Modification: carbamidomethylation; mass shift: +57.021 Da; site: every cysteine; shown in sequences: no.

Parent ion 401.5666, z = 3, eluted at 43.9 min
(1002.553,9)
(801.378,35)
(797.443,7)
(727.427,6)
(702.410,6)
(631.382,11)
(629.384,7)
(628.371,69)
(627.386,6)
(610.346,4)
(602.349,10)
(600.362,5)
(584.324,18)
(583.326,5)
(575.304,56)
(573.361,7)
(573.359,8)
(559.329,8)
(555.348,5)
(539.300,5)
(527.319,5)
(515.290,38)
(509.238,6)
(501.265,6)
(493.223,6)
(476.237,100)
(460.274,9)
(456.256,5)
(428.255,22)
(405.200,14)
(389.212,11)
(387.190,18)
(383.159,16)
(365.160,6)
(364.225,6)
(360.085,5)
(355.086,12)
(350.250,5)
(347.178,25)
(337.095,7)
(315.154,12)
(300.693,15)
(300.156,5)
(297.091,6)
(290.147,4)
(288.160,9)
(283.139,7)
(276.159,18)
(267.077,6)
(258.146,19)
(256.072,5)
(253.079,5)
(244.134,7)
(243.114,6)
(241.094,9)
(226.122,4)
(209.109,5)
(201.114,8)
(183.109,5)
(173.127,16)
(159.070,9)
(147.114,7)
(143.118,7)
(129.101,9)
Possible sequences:
#1 SIKDALVAEEK | near certain
Mods: none; Theoretical neutral mass: 1201.6554 Da; Cleavages seen: 7 of 10; Observed mass: 1201.678 Da; Stretches of unproven order: S1-I2, K3-A5
Peak identities:
y1 147.114
y2 276.159
y3 405.200
y4 476.237
y5 575.304
y5^2 288.160
y9 1002.553
b5 515.290
b5^2 258.146
b6 628.371
b7 727.427
b7^2 364.225
y3-18 387.190
b6-18 610.346
a2 173.127
int. DAL 300.156
int. IKDA 428.255

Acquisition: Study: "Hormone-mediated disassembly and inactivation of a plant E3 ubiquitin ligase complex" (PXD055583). Derived from Arabidopsis thaliana. Samples loaded on concentrator gel, in-gel trypsin digestion (Bruker Proteineer); nanoLC on BEH C18 column, 150 min gradient; TripleTOF 5600, positive ESI, information-dependent acquisition. Digestion was done with trypsin. Instrument | TripleTOF 5600.